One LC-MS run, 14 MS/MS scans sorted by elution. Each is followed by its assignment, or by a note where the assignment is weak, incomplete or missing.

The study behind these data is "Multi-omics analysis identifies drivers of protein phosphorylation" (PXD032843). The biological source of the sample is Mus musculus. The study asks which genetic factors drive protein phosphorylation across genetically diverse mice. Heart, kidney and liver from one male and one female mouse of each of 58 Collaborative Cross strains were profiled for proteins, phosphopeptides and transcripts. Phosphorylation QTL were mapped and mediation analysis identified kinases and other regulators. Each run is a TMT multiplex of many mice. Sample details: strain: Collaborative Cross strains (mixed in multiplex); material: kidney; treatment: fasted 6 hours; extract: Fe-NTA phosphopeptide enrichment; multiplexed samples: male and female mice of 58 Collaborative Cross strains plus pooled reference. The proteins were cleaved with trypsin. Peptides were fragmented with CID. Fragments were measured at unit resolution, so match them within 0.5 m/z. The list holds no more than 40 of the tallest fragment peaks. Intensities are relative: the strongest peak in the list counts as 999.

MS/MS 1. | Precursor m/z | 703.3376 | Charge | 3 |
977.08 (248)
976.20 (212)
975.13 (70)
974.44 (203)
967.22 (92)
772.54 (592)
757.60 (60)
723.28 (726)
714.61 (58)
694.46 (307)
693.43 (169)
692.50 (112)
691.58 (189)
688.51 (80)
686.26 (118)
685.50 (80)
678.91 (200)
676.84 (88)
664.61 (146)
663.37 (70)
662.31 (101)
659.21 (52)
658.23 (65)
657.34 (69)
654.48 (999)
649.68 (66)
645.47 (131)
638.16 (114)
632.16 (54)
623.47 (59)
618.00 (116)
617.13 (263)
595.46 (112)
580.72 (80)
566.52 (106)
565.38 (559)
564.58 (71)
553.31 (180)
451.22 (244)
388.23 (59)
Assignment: none found

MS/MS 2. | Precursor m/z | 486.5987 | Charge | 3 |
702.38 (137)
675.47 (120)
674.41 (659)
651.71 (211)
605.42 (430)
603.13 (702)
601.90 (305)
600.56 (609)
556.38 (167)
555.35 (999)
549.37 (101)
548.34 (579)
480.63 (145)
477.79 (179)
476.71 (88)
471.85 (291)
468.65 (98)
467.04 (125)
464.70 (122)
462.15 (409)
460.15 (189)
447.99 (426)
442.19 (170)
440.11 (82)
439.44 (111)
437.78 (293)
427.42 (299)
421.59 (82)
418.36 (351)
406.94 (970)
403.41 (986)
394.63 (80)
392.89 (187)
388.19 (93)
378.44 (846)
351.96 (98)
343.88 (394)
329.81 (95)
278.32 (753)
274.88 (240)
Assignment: [TMTpro]-IHMS[Phospho]GPK[TMTpro]
Assignment confidence: 60%
Other possibilities: anything else - 40%
Labelled peaks:
  548.34 y2
  274.88 y2²⁺
  605.42 y3
  418.36 b1
  555.35 b2
  278.32 b2²⁺
  343.88 b3²⁺
  427.42 b4²⁺
  403.41 y5-H3PO4²⁺
  471.85 y6-H3PO4²⁺
  378.44 b4-H3PO4²⁺
  406.94 b5-H3PO4²⁺
  480.63 precursor-H2O³⁺
  549.37 y2 iso1
  556.38 b2 iso1

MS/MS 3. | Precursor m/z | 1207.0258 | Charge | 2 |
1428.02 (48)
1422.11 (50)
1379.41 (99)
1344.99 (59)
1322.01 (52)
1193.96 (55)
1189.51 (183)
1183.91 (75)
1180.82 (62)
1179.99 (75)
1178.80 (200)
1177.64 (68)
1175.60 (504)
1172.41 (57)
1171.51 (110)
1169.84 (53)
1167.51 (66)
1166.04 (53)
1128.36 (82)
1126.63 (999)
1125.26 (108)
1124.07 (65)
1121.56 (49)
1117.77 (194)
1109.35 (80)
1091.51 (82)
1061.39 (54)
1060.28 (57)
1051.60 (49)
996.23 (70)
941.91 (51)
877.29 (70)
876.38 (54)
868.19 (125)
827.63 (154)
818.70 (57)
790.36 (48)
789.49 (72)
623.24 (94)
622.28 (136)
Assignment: unknown

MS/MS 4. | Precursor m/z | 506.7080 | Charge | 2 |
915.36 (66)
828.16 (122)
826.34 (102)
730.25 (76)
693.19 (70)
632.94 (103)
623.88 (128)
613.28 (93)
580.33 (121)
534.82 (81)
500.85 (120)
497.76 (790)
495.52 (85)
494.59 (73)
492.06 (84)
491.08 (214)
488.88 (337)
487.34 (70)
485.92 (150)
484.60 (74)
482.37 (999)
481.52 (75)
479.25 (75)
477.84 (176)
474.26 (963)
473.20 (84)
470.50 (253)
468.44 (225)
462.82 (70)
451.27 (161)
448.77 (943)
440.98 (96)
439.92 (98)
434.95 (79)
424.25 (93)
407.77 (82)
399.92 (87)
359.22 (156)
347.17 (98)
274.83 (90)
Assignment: unknown

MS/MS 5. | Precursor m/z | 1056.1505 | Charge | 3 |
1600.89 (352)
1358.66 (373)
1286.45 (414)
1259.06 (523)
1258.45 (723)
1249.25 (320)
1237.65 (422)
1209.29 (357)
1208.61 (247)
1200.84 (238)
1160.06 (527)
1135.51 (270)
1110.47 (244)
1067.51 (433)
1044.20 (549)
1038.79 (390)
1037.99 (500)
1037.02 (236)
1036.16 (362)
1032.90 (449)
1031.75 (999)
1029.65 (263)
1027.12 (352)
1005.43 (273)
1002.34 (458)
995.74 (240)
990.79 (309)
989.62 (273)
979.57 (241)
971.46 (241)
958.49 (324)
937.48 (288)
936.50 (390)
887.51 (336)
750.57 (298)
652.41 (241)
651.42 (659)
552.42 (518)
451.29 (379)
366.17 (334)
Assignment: unassigned

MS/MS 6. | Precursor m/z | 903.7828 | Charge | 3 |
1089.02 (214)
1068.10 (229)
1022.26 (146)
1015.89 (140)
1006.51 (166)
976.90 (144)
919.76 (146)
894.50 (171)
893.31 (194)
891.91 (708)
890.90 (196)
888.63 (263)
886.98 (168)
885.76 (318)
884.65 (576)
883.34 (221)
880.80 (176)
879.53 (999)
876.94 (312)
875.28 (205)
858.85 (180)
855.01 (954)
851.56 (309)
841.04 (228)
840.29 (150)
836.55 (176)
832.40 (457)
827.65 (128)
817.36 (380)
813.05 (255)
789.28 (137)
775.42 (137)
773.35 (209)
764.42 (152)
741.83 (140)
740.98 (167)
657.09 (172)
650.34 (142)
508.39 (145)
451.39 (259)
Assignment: [TMTpro]-DRQSPS[Phospho]TC[Carbamidomethyl]SEGLLGWAQK[TMTpro] selected as M+1
Assignment confidence: 20%
Other possibilities: [TMTpro]-LFQDMLHS[Phospho]IDWMDEIK[TMTpro] - 15%; anything else - 65%
Different peptides fit this precursor.
Labelled peaks (top candidate):
  451.39 y1
  650.34 y3
  836.55 y4
  1006.51 y6
  827.65 y12²⁺
  888.63 b5

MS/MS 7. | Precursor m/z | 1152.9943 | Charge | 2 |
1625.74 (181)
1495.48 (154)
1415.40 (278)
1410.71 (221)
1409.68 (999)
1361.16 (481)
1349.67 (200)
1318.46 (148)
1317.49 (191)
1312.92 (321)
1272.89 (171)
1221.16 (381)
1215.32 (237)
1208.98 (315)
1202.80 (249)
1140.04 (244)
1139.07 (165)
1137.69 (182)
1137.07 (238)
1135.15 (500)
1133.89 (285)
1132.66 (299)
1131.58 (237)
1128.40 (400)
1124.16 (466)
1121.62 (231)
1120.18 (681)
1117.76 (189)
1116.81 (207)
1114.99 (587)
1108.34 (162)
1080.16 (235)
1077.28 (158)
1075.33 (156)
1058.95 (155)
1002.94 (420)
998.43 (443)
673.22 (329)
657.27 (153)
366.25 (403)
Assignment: unassigned

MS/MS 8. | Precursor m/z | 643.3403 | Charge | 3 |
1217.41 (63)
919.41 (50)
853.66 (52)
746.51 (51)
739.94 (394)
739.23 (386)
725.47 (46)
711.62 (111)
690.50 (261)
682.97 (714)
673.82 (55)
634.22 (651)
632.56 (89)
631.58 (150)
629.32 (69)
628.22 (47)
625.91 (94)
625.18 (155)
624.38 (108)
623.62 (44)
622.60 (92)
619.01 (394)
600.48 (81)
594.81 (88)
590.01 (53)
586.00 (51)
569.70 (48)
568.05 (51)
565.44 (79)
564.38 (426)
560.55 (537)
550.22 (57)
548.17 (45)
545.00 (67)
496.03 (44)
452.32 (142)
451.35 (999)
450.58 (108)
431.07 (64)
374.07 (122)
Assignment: [TMTpro]-LTLS[Phospho]C[Carbamidomethyl]EEFIK[TMTpro]
Assignment confidence: 70%
Other possibilities: [TMTpro]-LT[Phospho]LSC[Carbamidomethyl]EEFIK[TMTpro] - 10%; anything else - 20%
The peaks do not settle the modification site.
Labelled peaks (top candidate):
  451.35 y1
  564.38 y2
  711.62 y3
  545.00 b6²⁺
  682.97 b8²⁺
  739.23 b9²⁺
  496.03 b6-H3PO4²⁺
  560.55 b7-H3PO4²⁺
  634.22 b8-H3PO4²⁺
  673.82 b8-H2O²⁺
  690.50 b9-H3PO4²⁺
  452.32 y1 iso1

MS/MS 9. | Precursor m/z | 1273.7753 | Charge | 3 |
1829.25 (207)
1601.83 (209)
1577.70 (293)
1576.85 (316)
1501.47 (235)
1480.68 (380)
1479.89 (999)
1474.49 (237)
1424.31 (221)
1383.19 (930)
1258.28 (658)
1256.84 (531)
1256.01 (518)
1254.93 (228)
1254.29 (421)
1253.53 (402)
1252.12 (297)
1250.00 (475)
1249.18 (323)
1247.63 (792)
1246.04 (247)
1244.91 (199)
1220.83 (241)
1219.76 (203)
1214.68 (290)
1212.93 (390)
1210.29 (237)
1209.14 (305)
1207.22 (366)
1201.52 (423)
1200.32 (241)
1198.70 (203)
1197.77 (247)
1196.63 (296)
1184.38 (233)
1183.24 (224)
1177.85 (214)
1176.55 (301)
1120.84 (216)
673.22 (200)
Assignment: no reliable match

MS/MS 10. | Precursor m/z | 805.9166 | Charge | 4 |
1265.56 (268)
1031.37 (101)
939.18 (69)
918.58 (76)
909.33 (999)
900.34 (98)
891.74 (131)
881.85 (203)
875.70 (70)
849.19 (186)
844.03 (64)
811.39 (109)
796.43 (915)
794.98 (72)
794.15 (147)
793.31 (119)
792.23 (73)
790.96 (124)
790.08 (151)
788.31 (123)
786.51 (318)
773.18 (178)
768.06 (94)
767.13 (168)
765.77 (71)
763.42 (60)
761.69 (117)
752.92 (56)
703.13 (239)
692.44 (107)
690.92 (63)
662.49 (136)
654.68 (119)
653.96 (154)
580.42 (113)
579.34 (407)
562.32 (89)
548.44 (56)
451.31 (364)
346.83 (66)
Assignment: [TMTpro]-YLAIC[Carbamidomethyl]HPLTYNTHMS[Phospho]WRIQK[TMTpro]
Assignment confidence: 45%
Other possibilities: [TMTpro]-YLAIC[Carbamidomethyl]HPLTYNT[Phospho]HMSWRIQK[TMTpro] - 20%; [TMTpro]-YLAIC[Carbamidomethyl]HPLTY[Phospho]NTHMSWRIQK[TMTpro] - 10%; anything else - 25%
The peaks do not settle the modification site.
Labelled peaks (top candidate):
  451.31 y1
  579.34 y2
  692.44 y3
  346.83 y3²⁺
  1265.56 b17²⁺
  844.03 b17³⁺
  794.15 y10-H3PO4²⁺
  811.39 b17-H3PO4³⁺
  891.74 b19-H3PO4³⁺
  562.32 y2-NH3 or y10³⁺
  1031.37 y13²⁺ or y14-H3PO4²⁺

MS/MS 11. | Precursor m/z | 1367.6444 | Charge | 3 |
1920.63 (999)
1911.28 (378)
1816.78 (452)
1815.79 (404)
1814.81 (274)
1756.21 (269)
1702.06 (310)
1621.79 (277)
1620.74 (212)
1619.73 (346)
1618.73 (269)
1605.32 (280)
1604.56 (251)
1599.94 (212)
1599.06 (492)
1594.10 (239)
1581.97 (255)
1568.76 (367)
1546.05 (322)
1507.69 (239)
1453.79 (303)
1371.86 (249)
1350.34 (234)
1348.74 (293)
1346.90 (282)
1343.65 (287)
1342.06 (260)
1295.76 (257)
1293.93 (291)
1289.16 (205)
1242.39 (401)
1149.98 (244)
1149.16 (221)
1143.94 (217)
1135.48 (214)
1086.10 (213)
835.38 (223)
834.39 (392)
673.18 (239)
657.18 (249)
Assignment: unknown

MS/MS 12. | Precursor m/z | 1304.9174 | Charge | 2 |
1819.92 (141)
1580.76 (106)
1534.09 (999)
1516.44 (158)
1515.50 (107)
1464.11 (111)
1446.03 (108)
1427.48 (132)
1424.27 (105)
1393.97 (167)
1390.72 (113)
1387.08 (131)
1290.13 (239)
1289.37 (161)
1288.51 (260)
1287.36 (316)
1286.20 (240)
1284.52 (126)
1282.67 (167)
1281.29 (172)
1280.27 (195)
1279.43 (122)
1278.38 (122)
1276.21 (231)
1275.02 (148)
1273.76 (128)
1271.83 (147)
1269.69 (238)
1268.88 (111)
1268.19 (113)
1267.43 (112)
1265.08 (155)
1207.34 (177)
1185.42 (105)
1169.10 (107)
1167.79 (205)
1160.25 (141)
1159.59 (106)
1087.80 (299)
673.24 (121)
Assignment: no reliable match

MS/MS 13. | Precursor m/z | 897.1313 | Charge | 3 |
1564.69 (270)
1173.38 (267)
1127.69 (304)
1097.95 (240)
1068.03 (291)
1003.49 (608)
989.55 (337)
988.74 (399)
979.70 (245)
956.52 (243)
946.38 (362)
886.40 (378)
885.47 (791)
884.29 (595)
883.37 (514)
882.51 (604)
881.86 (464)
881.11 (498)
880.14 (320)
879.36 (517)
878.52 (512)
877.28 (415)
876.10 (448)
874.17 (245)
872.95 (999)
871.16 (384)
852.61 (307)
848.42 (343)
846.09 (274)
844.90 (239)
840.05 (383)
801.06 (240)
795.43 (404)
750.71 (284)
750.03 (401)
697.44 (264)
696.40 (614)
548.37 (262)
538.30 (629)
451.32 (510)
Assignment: [TMTpro]-S[Phospho]VDIFGSTPFQPFSVSASK[TMTpro]
Assignment confidence: 55%
Other possibilities: [TMTpro]-SVDIFGST[Phospho]PFQPFSVSASK[TMTpro] - 20%; [TMTpro]-SVDIFGS[Phospho]TPFQPFSVSASK[TMTpro] - 10%; anything else - 15%
The peaks do not settle the modification site.
Labelled peaks (top candidate):
  451.32 y1
  538.30 y2
  696.40 y4
  795.43 y5
  882.51 y6
  750.03 y11²⁺
  872.95 y14²⁺
  1003.49 b6
  848.42 b5-H3PO4
  946.38 b5 or y15²⁺
  697.44 y4 iso1

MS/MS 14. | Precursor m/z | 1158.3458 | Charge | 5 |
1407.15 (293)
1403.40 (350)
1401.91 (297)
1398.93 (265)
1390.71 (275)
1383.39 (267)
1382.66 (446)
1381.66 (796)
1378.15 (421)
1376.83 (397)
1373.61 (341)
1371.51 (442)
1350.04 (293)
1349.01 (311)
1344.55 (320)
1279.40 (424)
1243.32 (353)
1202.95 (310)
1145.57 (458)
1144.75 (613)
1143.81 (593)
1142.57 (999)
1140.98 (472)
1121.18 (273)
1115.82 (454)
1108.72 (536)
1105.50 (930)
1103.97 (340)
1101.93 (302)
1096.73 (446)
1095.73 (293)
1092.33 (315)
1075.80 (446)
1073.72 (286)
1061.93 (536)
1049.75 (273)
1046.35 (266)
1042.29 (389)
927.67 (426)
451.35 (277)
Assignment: no reliable match